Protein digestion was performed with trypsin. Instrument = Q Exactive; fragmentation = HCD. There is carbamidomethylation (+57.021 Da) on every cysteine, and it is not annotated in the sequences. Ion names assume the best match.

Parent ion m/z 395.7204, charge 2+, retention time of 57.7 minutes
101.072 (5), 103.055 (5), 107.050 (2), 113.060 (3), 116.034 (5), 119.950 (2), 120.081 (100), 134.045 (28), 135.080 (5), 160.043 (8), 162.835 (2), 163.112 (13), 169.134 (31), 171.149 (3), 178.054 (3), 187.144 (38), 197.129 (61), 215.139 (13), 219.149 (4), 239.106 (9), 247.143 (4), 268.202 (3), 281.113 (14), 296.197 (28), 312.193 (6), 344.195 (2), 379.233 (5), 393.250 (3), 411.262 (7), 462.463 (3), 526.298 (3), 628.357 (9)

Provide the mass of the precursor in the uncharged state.
789.426 Da, from (m/z − 1.00728) × 2.

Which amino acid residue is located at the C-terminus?
D, that is, aspartate.

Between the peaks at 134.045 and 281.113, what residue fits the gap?
The separation is 147.068, consistent with phenylalanine (F) at residue mass 147.068.

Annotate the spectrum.
116.034 y1-H2O | 120.081 imm(F) | 134.045 y1 | 187.144 a2 | 197.129 b2-H2O | 215.139 b2 | 219.149 int VF-CO | 247.143 int VF | 281.113 y2 | 296.197 int PVV | 312.193 b3 | 393.250 b4-H2O | 411.262 b4

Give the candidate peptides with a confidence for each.
1. TLPVVFD | 0.98

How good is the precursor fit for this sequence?
Theoretical m/z = 395.7209, thus error = -1.3 ppm.

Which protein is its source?
Protein-arginine deiminase type-3 (PADI3, Q9ULW8), residues 363 to 369; it is shared, with other genes numbering 1.

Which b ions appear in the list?
b2, b3 and b4.